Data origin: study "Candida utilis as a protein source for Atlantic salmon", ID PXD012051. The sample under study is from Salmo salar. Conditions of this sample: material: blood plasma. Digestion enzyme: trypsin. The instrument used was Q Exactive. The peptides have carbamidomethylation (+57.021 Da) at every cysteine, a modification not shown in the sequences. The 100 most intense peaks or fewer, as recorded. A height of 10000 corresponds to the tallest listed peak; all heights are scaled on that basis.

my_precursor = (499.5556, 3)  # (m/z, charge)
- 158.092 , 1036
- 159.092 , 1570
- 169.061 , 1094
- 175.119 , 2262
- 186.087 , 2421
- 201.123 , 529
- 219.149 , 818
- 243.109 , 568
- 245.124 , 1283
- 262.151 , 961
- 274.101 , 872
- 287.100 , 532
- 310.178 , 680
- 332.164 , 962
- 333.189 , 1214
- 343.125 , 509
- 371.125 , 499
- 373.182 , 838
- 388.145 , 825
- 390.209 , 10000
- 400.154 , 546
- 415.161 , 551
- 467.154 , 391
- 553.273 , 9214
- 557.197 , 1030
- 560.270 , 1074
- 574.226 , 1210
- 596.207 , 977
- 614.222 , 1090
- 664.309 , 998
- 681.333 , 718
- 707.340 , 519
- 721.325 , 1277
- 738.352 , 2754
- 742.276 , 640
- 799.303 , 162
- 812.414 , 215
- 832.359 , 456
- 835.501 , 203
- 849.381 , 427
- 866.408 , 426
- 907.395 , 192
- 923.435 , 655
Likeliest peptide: TGDNWGQGQYGASR
Est. probability: 0.99
Also possible: none close
Molecular formula: C62H89N21O23
Intensity explained: 84%
Backbone bonds with an ion: 11 of 13
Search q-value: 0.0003
Protein match: Leukocyte cell-derived chemotaxin-2 isoform X1 (LOC106604583, A0A1S3RSY3)
Residues: 81-94
Residues whose order the peaks leave open: T1-D3
Matched peaks:
- y1-NH3, 158.092
- W immonium, 159.092
- y1, 175.119
- int GQ, 186.087
- int GQG, 243.109
- y2-NH3, 245.124
- y2, 262.151
- b3, 274.101
- int GDN, 287.100
- y6-H2O++, 332.164
- y3, 333.189
- b4-NH3, 371.125
- y4-NH3, 373.182
- b4, 388.145
- y4, 390.209
- y5, 553.273
- b5-NH3, 557.197
- b5, 574.226
- b6-NH3, 614.222
- y6-NH3, 664.309
- y6, 681.333
- y7-NH3, 721.325
- y7, 738.352
- b7-NH3, 742.276
- b8-NH3, 799.303
- y8-NH3, 849.381
- y8, 866.408
- y9, 923.435